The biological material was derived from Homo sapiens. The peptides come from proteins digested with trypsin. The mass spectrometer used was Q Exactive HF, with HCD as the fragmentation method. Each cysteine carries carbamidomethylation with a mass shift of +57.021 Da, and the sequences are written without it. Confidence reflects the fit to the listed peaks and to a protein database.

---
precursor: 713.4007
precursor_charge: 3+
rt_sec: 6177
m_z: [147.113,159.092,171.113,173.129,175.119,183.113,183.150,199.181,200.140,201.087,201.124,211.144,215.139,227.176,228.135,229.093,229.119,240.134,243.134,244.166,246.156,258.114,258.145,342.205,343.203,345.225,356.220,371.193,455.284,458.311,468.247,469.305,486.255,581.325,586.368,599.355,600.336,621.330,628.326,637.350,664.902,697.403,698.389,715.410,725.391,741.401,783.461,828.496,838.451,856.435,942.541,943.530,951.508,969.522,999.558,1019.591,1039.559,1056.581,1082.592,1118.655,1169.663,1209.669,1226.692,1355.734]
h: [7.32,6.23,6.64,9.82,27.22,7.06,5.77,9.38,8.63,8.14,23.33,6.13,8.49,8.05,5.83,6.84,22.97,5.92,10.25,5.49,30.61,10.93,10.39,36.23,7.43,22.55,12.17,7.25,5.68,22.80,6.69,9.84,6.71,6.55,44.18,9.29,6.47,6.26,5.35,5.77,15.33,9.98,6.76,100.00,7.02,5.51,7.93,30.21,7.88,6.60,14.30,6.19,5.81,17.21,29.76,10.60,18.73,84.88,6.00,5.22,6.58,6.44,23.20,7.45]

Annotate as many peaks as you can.
175.119 (y1 +R), 246.156 (y2 +A), 345.225 (y3 +V), 458.311 (y4 +L), 586.368 (y5 +Q), 715.410 (y6 +E), 828.496 (y7 +I), 942.541 (y8 +N), 999.558 (y9 +G), 1056.581 (y10 +G), 1169.663 (y11 +L), 1226.692 (y12 +G), 1355.734 (y13 +E), 229.119 (b2 +LD), 342.205 (b3 +L), 455.284 (b4 +L), 783.461 (b8), 969.522 (b10 +EG), 697.403 (y6-H2O), 698.389 (y6-NH3), 1039.559 (y10-NH3), 1209.669 (y12-NH3), 581.325 (b6-H2O), 951.508 (b10-H2O), 201.124 (a2), 171.113 (internal GL), 199.181 (internal LL-CO), 200.140 (internal NI-CO), 201.087 (internal AE), 215.139 (internal IE-CO), 227.176 (internal LL), 228.135 (internal NI), 229.093 (internal GGN), 240.134 (internal LSG-H2O), 243.134 (internal IE), 258.145 (internal LSG), 371.193 (internal IEQ)

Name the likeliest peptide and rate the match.
* LDLLSGLAEGLGGNIEQLVAR (prob. 0.99)